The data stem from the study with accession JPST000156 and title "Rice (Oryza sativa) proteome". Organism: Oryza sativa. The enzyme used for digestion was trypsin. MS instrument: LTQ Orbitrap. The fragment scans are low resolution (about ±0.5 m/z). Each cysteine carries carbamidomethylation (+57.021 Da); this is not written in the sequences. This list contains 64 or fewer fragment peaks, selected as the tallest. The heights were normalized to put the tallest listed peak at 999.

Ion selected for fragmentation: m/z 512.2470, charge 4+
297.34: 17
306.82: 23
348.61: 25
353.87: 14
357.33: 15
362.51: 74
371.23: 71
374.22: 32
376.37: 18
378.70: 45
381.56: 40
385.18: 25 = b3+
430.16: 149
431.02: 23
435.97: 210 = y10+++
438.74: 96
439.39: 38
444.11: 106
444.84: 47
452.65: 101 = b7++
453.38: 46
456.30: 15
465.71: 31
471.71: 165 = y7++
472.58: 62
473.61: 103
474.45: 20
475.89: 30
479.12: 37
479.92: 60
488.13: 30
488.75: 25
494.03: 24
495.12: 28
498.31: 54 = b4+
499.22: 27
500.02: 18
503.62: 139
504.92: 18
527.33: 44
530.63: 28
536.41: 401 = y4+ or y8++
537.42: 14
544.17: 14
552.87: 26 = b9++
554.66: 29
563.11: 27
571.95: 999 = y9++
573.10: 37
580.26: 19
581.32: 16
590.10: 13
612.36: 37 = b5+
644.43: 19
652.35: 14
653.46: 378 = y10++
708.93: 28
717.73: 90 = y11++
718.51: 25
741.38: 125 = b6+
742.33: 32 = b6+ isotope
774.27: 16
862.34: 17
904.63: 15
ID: LRDINEYAEWYGHSHR (confident)
Chemical formula: C91H128N28O27
Error: +4.2 ppm
Backbone bonds with an ion: 6 of 15
Observed mass: 2044.959 Da